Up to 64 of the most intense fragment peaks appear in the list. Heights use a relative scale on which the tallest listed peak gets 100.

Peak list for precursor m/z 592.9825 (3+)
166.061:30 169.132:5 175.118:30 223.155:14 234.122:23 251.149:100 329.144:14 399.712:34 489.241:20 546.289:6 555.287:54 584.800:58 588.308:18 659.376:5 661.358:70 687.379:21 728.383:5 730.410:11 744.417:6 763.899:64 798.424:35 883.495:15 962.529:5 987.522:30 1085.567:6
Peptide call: LHAEQLSSLHGSSLAAR
Chance of being right: 90%
Other possibilities: nothing close
Modifications: none | Chemical formula: C75H125N25O25 | Mass error: -1.2 ppm | Matched intensity: 63% | Bonds covered: 7 of 16 | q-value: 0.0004 | Protein: Imidazolonepropionase (hutI, Q88CZ9) | Measured neutral mass: 1775.926 Da
Fragment matches:
- y_1, 175.118
- a_2, 223.155
- b_2, 251.149
- internal AEQ, 329.144
- y_8++, 399.712
- y_16+++, 555.287
- y_7, 661.358
- y_14++, 728.383
- y_15++, 763.899
- y_8, 798.424
- y_11, 1085.567

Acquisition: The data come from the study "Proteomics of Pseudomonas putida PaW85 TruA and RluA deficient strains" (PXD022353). Sample organism: Pseudomonas putida KT2440. Sample conditions: strain: PaW85 (KT2440 isogenic); material: whole cells; genotype: rluA deletion; medium: M9 glucose + casamino acids; time: mid-log phase. Protein digestion was performed with trypsin. The data come from LTQ Orbitrap XL.